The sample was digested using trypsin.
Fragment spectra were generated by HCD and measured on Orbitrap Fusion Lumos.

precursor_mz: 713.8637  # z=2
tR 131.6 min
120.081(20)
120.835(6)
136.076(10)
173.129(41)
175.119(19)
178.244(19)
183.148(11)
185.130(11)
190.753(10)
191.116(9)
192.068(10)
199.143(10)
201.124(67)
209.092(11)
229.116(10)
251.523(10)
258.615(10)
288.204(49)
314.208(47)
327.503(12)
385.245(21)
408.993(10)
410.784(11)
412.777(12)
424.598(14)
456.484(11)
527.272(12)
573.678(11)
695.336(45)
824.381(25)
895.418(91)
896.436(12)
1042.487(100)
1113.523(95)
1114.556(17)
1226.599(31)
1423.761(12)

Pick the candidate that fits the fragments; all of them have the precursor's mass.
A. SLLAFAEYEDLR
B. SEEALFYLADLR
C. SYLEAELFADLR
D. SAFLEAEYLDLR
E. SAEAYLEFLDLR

A, that is, SLLAFAEYEDLR. Ion types: b and y; matched: 11 for A, 2 for B, 2 for C, 2 for D and 2 for E.

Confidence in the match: very high, 99%
Explained peaks: y8 1042.487, y9 1113.523, y7 895.418, b2 201.124, y2 288.204, b3 314.208, y5 695.336, a2 173.129, y10 1226.599, y6 824.381, b4 385.245, immonium F 120.081, y1 175.119, internal LA 185.130, immonium Y 136.076